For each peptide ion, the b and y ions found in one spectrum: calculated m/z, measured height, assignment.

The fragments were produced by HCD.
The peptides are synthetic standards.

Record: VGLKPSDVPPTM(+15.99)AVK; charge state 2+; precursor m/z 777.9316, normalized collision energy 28
147.113  6 [y1]
246.181  3 [y2]
270.181  9 [b3]
317.218  3 [y3]
398.276  19 [b4]
487.255  5 [y9^2+]
495.329  4 [b5]
579.297  4 [y11^2+]
643.345  21 [y12^2+]
655.345  6 [b13^2+]
662.354  3 [y6]
697.388  12 [b7]
759.407  41 [y7]
796.456  26 [b8]
858.475  14 [y8]
973.502  3 [y9]
1060.534  5 [y10]
1157.587  100 [y11]
1408.750  3 [b14]

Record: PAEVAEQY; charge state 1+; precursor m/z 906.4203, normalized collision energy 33
169.097  26 [b2]
182.081  3 [y1]
298.140  100 [b3]
310.140  7 [y2]
397.208  47 [b4]
439.182  1 [y3]
468.245  24 [b5]
510.219  2 [y4]
597.288  16 [b6]
609.288  1 [y5]
725.346  5 [b7]

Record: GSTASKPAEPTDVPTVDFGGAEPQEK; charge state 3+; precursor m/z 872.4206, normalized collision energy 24
147.113  2 [y1]
276.155  2 [y2]
317.146  2 [b4]
404.178  2 [b5]
481.733  3 [y9^2+]
501.267  29 [y4]
514.256  2 [b11^2+]
532.273  6 [b6]
571.770  18 [b12^2+]
588.780  2 [y11^2+]
621.304  16 [b13^2+]
630.309  6 [y5]
639.304  2 [y12^2+]
669.830  2 [b14^2+]
687.830  100 [y13^2+]
700.362  2 [b8]
701.346  5 [y6]
720.354  3 [b15^2+]
737.365  6 [y14^2+]
758.368  11 [y7]
769.888  3 [b16^2+]
815.389  29 [y8]
827.402  3 [b17^2+]
829.405  23 [b9]
893.928  5 [y17^2+]
900.936  3 [b18^2+]
926.458  2 [b10]
929.447  4 [b19^2+]
957.958  2 [b20^2+]
962.458  17 [y9]
993.476  2 [b21^2+]
993.968  1 [y19^2+]
1027.505  4 [b11]
1042.495  2 [y20^2+]
1057.997  3 [b22^2+]
1077.485  32 [y10]
1142.532  24 [b12]
1150.058  3 [y22^2+]
1176.553  8 [y11]
1235.074  2 [b25^2+]
1241.601  64 [b13]
1277.601  6 [y12]
1374.654  66 [y13]

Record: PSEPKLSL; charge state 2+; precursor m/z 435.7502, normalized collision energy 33
132.102  39 [y1]
185.092  29 [b2]
219.134  42 [y2]
270.145  2 [b5^2+]
314.135  21 [b3]
326.687  7 [b6^2+]
332.218  6 [y3]
370.203  12 [b7^2+]
411.187  4 [b4]
460.313  12 [y4]
539.282  9 [b5]
557.366  100 [y5]
652.366  7 [b6]
686.408  8 [y6]
739.398  7 [b7]
773.440  32 [y7]

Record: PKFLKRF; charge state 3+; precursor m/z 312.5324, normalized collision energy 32
166.086  12 [y1]
226.155  11 [b2]
322.187  26 [y2]
373.223  8 [b3]
419.769  7 [y6^2+]
450.282  48 [y3]
563.366  100 [y4]
710.435  67 [y5]

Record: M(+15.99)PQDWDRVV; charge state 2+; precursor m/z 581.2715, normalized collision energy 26
118.086  35 [y1]
217.155  17 [y2]
245.095  32 [b2]
373.154  29 [b3]
373.256  33 [y3]
459.227  24 [y7^2+]
473.198  34 [b7^2+]
488.181  17 [b4]
488.283  53 [y4]
507.754  84 [y8^2+]
522.732  46 [b8^2+]
674.362  54 [y5]
789.389  100 [y6]
917.448  87 [y7]
1014.500  57 [y8]

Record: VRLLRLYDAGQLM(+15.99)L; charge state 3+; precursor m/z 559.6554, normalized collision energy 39
132.102  12 [y1]
256.177  3 [b2]
279.137  8 [y2]
319.727  3 [b5^2+]
457.800  2 [b7^2+]
482.345  1 [b4]
515.314  47 [b8^2+]
550.832  9 [b9^2+]
579.343  33 [b10^2+]
643.372  100 [b11^2+]
699.914  15 [b12^2+]
773.432  1 [b13^2+]
1157.679  2 [b10]
1285.738  1 [b11]

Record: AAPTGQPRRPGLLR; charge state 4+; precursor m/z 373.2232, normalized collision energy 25
143.081  6 [b2]
383.904  6 [y10^3+]
417.586  36 [y11^3+]
449.937  100 [y12^3+]
473.616  3 [y13^3+]
555.361  2 [y5]
625.876  1 [y11^2+]

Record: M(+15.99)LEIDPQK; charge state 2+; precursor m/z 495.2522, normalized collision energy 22
147.113  22 [y1]
261.127  53 [b2]
365.193  4 [y6^2+]
372.224  75 [y3]
390.169  34 [b3]
487.251  52 [y4]
503.253  8 [b4]
600.335  41 [y5]
618.280  42 [b5]
729.378  100 [y6]
842.462  16 [y7]

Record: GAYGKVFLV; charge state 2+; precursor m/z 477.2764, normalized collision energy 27
118.086  72 [y1]
129.066  27 [b2]
231.170  29 [y2]
292.129  6 [b3]
349.151  3 [b4]
362.195  3 [b7^2+]
378.239  3 [y3]
413.247  40 [y7^2+]
418.737  4 [b8^2+]
477.246  10 [b5]
576.314  22 [b6]
605.402  7 [y5]
662.424  68 [y6]
723.382  100 [b7]
825.487  62 [y7]
836.466  77 [b8]